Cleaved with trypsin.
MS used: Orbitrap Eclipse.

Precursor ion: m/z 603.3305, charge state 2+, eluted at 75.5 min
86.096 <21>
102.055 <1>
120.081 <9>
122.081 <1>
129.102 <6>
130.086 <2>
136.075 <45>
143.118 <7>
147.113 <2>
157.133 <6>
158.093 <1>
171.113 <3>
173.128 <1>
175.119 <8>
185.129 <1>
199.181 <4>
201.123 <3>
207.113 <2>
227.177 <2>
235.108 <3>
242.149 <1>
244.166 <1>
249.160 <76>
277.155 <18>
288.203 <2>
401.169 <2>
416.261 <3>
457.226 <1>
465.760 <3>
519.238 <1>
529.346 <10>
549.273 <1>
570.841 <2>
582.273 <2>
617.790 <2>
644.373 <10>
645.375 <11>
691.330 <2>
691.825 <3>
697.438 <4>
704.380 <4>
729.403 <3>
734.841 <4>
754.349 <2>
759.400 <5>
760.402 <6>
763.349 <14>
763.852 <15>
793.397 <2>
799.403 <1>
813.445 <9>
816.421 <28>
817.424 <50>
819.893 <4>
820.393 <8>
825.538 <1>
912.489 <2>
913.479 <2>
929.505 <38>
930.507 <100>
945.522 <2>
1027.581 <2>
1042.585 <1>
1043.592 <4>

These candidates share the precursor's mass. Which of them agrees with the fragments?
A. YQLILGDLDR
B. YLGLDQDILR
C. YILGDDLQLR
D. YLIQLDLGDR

Candidate C. Matched fragment ions of the b and y series: 2 for A, 7 for B, 10 for C and 5 for D.

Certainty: 99%
Fragment matches: 175.119 y1 | 288.203 y2 | 416.261 y3 | 529.346 y4 | 644.373 y5 | 759.400 y6 | 816.421 y7 | 929.505 y8 | 1042.585 y9 | 277.155 b2 | 158.093 y1-NH3 | 249.160 a2 | 143.118 int LG-CO | 171.113 int LG | 199.181 int IL-CO | 227.177 int IL | 242.149 int LQ | 401.169 int LGDD | 86.096 L/I immonium | 136.075 Y immonium